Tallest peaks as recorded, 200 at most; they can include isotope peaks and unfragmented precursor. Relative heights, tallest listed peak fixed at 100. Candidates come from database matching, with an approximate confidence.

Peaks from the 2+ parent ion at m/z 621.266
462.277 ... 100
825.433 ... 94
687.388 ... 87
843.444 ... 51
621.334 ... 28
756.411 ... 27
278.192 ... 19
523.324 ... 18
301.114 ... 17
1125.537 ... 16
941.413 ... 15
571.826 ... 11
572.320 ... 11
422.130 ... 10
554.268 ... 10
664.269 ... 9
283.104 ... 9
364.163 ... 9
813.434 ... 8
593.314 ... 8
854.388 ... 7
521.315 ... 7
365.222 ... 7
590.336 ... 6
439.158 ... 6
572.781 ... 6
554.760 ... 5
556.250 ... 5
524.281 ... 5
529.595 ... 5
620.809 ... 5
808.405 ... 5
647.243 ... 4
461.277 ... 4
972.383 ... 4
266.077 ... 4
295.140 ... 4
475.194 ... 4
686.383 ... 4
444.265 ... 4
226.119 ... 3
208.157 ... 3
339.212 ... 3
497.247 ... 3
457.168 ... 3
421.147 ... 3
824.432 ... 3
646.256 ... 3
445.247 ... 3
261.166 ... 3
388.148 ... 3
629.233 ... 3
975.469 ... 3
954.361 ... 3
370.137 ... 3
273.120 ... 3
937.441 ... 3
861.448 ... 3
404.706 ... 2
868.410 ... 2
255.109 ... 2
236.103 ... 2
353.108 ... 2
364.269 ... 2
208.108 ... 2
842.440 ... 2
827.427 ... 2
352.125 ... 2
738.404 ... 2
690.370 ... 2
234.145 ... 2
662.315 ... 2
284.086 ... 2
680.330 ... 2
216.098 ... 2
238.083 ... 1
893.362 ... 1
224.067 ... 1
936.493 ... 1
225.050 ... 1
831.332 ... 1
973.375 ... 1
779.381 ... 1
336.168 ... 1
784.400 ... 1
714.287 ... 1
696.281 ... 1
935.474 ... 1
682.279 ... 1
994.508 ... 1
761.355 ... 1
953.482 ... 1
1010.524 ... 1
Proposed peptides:
1. DGQSS[Phospho]PQPSPR[Label:13C(6)] [99%]
Modified residues: phosphorylation on S5 and a heavy SILAC label on R11
Bond coverage: 7 of 10
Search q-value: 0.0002
Protein's organism: Homo sapiens
Observed mass: 1240.517 Da
Order not shown by the fragments: D1-Q3, P10-R11
Peak labels: 216.098 internal QS, 226.119 internal PQ, 261.166 y2-NH3, 273.120 a3, 278.192 y2, 283.104 b3-H2O, 284.086 b3-NH3, 301.114 b3, 365.222 y3, 370.137 b4-H2O, 388.148 b4, 444.265 y4-H2O, 445.247 y4-NH3, 457.168 b5-H3PO4, 462.277 y4, 572.320 y5-H2O, 590.336 y5, 682.279 b7-H3PO4, 687.388 y6, 756.411 y7-H3PO4, 843.444 y8-H3PO4, 854.388 y7, 941.413 y8

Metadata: The sample was sourced from Homo sapiens. Protein digestion was performed with trypsin. The data come from Q Exactive HF-X. Note that fragments of known charge are reported as if singly charged.